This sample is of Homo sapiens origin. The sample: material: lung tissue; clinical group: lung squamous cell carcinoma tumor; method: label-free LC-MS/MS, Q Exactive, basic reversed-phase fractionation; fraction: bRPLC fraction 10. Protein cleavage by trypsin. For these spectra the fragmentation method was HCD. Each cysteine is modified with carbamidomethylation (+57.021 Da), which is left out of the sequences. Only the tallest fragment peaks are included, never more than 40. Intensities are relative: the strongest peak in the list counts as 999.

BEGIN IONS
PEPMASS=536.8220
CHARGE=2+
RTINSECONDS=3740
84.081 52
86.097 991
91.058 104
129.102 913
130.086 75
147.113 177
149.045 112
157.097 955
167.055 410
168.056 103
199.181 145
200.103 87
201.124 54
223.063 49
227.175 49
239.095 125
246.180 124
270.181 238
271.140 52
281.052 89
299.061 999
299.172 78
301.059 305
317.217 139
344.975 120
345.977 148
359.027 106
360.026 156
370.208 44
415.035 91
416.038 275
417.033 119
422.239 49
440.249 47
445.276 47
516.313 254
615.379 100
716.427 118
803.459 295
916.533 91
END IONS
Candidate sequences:
#1 [+43.0058]-LLSTVAQAVK, secure
Formula: C47H85N13O15; Explained intensity: 57%; Bonds covered: 9 of 9; Taxon: Homo sapiens; Precursor neutral mass: 1071.629 Da; Order taken from the database: none
Identified fragments: 84.081 = immonium K-NH3 | 86.097 = immonium L/I | 129.102 = a(1) | 130.086 = y(1)-NH3 | 147.113 = y(1) | 157.097 = b(1) | 200.103 = AQ internal | 201.124 = LS internal | 246.180 = y(2) | 270.181 = b(2) | 271.140 = AQA internal | 299.172 = VAQ internal | 317.217 = y(3) | 370.208 = VAQA internal | 440.249 = b(4)-H2O | 445.276 = y(4) | 516.313 = y(5) | 615.379 = y(6) | 716.427 = y(7) | 803.459 = y(8)